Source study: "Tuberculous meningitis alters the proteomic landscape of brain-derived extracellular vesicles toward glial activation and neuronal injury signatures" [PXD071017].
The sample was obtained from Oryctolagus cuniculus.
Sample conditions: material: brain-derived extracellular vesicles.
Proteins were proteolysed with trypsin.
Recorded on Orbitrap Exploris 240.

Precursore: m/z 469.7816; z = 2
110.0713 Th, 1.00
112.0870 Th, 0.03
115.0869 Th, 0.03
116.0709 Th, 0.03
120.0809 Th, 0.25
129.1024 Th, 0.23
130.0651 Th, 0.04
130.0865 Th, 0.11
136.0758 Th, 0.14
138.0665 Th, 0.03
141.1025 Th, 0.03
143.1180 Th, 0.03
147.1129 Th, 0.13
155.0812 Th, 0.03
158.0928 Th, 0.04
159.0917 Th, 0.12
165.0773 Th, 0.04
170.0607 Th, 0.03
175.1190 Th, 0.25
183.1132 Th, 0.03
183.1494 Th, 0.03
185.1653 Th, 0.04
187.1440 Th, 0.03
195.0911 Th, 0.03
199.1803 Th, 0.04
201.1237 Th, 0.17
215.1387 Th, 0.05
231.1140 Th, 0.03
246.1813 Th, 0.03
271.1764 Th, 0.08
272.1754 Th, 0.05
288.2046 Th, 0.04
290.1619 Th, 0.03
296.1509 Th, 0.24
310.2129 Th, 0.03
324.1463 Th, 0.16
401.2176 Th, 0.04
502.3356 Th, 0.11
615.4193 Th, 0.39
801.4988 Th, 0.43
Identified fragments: Imm-H 110.0713 | y6 801.4988 | y5 615.4193 | y1 175.1190 | a2 296.1509 | b2 324.1463 | Imm-W 159.0917 | y4 502.3356 | y2-NH3 271.1764 | internal-IT 215.1387 | y1-NH3 158.0928 | y2 288.2046 | internal-WIT 401.2176 | Imm-R-NH3 112.0870 | internal-IT-CO 187.1440
Sequence: HWITIIR
Conf.: 0.99
Modified residues: none | Elemental formula: C45H71N13O9 | Calculated mass: 937.5498 Da | Error: -1.2 ppm | Explained intensity: 65% | Bond coverage: 5 of 6 | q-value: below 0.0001 | Order not shown by the fragments: T4-I5